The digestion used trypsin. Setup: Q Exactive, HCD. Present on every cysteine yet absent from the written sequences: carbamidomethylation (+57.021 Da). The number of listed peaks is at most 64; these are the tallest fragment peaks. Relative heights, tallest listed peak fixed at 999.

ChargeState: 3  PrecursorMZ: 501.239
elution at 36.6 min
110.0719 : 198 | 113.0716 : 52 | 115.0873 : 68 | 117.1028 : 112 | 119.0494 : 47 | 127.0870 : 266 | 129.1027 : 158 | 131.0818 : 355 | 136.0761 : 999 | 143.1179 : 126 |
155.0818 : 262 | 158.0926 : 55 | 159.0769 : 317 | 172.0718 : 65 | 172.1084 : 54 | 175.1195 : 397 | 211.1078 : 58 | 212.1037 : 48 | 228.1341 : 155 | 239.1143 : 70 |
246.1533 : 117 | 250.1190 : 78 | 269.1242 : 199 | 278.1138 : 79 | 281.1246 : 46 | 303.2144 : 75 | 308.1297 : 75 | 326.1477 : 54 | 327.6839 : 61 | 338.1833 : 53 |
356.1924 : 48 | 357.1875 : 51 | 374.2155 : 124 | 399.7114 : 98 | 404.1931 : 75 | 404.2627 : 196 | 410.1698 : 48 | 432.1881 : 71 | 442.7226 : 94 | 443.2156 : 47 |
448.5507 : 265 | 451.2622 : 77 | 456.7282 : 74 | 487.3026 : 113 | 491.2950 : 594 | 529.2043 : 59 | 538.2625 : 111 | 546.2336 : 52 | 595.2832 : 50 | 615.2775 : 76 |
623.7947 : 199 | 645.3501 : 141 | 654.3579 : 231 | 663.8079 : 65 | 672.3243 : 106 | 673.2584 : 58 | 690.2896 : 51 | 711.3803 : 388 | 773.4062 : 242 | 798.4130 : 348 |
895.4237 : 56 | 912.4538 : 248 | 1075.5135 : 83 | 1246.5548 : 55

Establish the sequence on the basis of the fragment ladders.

The neutral mass of the precursor (m/z 501.239, 3+) is 1500.695 Da.

In the y series, reading runs from the C-terminus and begins at water plus a proton (19.018):
y1 175.1195: +156.1017 = R
y2 303.2144: +128.0949 = K
y3 404.2627: +101.0483 = T
y4 491.2950: +87.0323 = S
y5 654.3579: +163.0629 = Y
y6 711.3803: +57.0224 = G
y7 798.4130: +87.0327 = S
y8 912.4538: +114.0408 = N
y9 1075.5135: +163.0597 = Y
Delta (MH+ - last y): 426.19 = a gap (residues unknown)

So far the sequence reads [426.19 Da]YNSGYSTKR, with masses in place of the unread parts.

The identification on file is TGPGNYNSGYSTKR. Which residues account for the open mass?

The gap of 426.19 is TGPGN, calculated 426.186.
The whole peptide comes to 1500.696 Da, against 1500.695 measured.

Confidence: near certain
Peak labels:
136.0761	Y immonium
491.2950	y4
175.1195	y1
711.3803	y6
131.0818	a2
798.4130	y7
159.0769	b2
127.0870	GP-CO internal
448.5507	y12+++
155.0818	GP internal
912.4538	y8
654.3579	y5
269.1242	PGN internal
623.7947	y11++
404.2627	y3
228.1341	a3
246.1533	y4++
538.2625	y9++
672.3243	y12++
399.7114	y7++
1075.5135	y9
278.1138	NY internal
250.1190	NY-CO internal
615.2775	y11-NH3++
303.2144	y2
456.7282	y8++
432.1881	PGNY internal
663.8079	y12-NH3++
172.0718	GN internal
327.6839	y5++
895.4237	y8-NH3
158.0926	y1-NH3
326.1477	GPGN internal
546.2336	PGNYN internal
595.2832	y10++
410.1698	b5-NH3
212.1037	GPG internal
356.1924	y6++